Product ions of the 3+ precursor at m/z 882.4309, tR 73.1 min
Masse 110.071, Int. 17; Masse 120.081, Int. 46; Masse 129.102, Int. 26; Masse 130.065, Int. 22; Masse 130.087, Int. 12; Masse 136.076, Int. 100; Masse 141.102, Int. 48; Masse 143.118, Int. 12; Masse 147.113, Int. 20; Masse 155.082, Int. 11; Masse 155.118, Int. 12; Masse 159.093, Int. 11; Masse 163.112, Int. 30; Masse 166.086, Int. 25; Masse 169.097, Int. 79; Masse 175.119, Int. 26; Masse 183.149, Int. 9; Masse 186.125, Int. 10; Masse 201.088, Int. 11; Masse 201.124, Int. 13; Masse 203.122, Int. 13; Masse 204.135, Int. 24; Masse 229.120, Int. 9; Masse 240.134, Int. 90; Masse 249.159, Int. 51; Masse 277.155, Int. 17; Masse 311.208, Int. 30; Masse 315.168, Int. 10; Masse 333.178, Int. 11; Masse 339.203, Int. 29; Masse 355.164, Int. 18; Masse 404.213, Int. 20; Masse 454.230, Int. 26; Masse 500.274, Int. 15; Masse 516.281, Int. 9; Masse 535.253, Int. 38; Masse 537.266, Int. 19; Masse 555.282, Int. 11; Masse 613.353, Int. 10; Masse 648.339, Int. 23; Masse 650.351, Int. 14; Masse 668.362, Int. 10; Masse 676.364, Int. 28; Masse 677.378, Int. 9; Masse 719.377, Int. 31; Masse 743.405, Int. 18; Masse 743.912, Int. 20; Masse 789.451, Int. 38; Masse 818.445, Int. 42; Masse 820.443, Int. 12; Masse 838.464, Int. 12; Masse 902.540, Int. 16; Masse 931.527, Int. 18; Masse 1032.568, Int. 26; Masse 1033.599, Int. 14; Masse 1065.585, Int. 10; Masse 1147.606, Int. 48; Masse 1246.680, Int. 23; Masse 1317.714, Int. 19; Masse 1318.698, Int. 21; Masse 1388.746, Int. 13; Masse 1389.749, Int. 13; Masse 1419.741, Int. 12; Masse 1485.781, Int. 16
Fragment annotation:
- 175.119: y1
- 676.364: y6
- 789.451: y7
- 902.540: y8
- 1065.585: y9
- 1419.741: y13
- 136.076: Y immonium
Leading candidate: DSTSYTLTDLEPGAEYIISITAER
Certainty: fairly confident
Next best: none found
Error: -1.8 ppm
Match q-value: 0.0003
Protein: Tenascin-R (TNR, G1TEG5)
Protein positions: 736-759
Taxon: Oryctolagus cuniculus
Measured neutral mass: 2644.271 Da
Residues whose order the peaks leave open: D1-E11, P12-E15, S19-E23
Probable second peptide in the scan: LYPAAVDTIVAIMAEGK, charge 2, m/z 881.47; its peaks: y1 147.113, y2 204.135, b2 277.155, y3 333.178, y4 404.213, b5 516.281, y5 535.253, y6 648.339, y7 719.377, y8 818.445, y9 931.527, y11 1147.606, y12 1246.680, y13 1317.714, y14 1388.746

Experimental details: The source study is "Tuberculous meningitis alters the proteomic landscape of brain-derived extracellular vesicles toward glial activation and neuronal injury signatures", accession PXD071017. The sample was sourced from Oryctolagus cuniculus. Recorded for this sample: material: brain-derived extracellular vesicles. Protein cleavage by trypsin. The instrument in this experiment was Orbitrap Exploris 240.